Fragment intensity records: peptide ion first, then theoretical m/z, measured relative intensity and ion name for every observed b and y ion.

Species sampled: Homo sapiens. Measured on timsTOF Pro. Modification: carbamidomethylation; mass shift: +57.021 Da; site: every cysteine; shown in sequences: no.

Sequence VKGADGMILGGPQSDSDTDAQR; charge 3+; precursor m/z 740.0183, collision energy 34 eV
356.229	29	b4+
374.215	44	y3+
386.705	56	b8++
561.737	51	y10++
590.289	33	y5+
610.263	57	y11++
612.824	46	b13++
638.774	100	y12++
656.340	59	b14++
659.318	64	b7+
667.284	61	y13++
705.316	63	y6+
713.853	66	b15++
723.826	14	y14++
757.369	31	b16++
772.402	30	b8+
792.348	72	y7+
885.486	24	b9+
907.375	42	y8+
942.508	40	b10+
994.407	50	y9+
999.529	51	b11+
1122.466	35	y10+
1219.519	36	y11+
1333.562	25	y13+
1446.646	25	y14+

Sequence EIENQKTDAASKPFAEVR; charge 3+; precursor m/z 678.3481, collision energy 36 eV
423.745	62	y7++
474.267	42	y4+
486.219	36	b4+
502.780	33	y9++
515.246	32	b9++
538.298	49	y10++
595.812	58	y11++
621.336	42	y5+
658.328	13	b12++
706.854	39	b13++
710.383	69	y13++
718.388	100	y6+
774.412	67	y14++
831.434	40	y15++
843.421	30	b7+
846.483	45	y7+
895.955	54	y16++
933.515	32	y8+
958.448	21	b8+
1029.485	10	b9+
1075.589	34	y10+
1187.554	31	b11+
1190.616	45	y11+
1291.664	22	y12+

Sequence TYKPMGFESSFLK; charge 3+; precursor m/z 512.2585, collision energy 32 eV
393.213	67	b3+
494.297	74	y4+
523.255	100	y9++
581.329	63	y5+
710.372	8	y6+
914.462	77	y8+
1045.502	41	y9+
1142.555	72	y10+

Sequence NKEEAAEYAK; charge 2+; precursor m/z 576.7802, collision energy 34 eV
218.150	26	y2+
243.145	23	b2+
372.188	23	b3+
381.213	14	y3+
510.256	37	y4+
581.293	20	y5+
643.305	19	b6+
652.330	65	y6+
772.347	21	b7+
781.373	28	y7+
910.415	100	y8+

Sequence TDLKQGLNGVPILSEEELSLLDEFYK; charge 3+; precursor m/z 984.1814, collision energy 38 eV
310.176	45	y2+
330.166	27	b3+
457.245	56	y3+
464.245	87	y7++
464.248	33	b9++
513.783	55	b10++
562.309	56	b11++
564.303	50	y9++
586.287	36	y4+
586.320	41	b5+
618.851	51	b12++
675.393	100	b13++
701.314	41	y5+
718.909	60	b14++
756.425	28	b7+
801.383	50	y13++
814.398	50	y6+
847.952	27	b16++
870.468	26	b8+
912.473	36	b17++
914.467	41	y15++
927.482	64	y7+
927.489	48	b9+
962.993	75	y16++
969.015	26	b18++
1012.527	70	y17++
1012.531	33	b19++
1014.514	72	y8+
1026.558	23	b10+
1098.060	48	y19++
1127.598	11	y9+
1236.695	48	b12+
1247.142	29	y22++
1256.641	26	y10+
1321.184	37	b24++
1349.779	38	b13+
1385.683	4	y11+

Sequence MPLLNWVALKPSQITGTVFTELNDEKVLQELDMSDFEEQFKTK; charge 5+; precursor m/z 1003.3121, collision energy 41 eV
342.185	62	b3+
455.269	100	b4+
523.324	47	y4+
569.312	23	b5+
586.285	50	y9++
651.382	73	y5+
695.321	75	y11++
739.913	31	b13++
755.391	48	b6+
780.425	76	y6+
796.455	30	b14++
809.377	61	y13++
854.459	59	b7+
909.468	15	y7+
925.496	5	b8+
937.927	26	y15++
975.548	54	b18++
994.469	25	y16++
1038.580	31	b9+
1056.536	30	y8+
1171.563	29	y9+
1230.086	41	y20++
1258.595	28	y10+
1287.107	58	y21++

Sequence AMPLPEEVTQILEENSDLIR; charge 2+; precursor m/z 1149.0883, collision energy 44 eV
401.287	49	y3+
510.274	100	b5+
639.317	99	b6+
846.432	61	y7+
975.474	11	y8+
1088.558	52	y9+
1201.642	34	y10+
1329.701	100	y11+

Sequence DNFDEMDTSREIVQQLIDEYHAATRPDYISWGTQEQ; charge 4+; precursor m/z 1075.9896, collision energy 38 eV
230.077	98	b2+
404.178	49	y3+
562.247	100	y5+
904.891	72	b15++
961.433	90	b16++

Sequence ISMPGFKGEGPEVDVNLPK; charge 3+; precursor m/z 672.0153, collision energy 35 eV
471.293	43	y4+
474.236	77	b9++
505.779	77	y9++
570.361	8	y5+
685.388	73	y6+
793.415	83	y15++
841.941	100	y16++
950.977	98	y18++
1010.552	63	y9+
1067.573	77	y10+
1253.637	18	y12+

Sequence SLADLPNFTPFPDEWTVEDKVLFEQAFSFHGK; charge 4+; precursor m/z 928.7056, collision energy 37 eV
387.187	51	b4+
461.233	47	y8++
500.271	39	b5+
575.294	40	y5+
599.288	66	y10++
722.362	68	y6+
793.399	60	y7+
891.446	33	y15++
959.483	24	b9+
991.505	57	y17++
1050.500	49	y9+
1197.569	32	y10+
1255.105	63	y21++
1310.653	51	y11+
1328.640	100	y22++
1377.166	41	y23++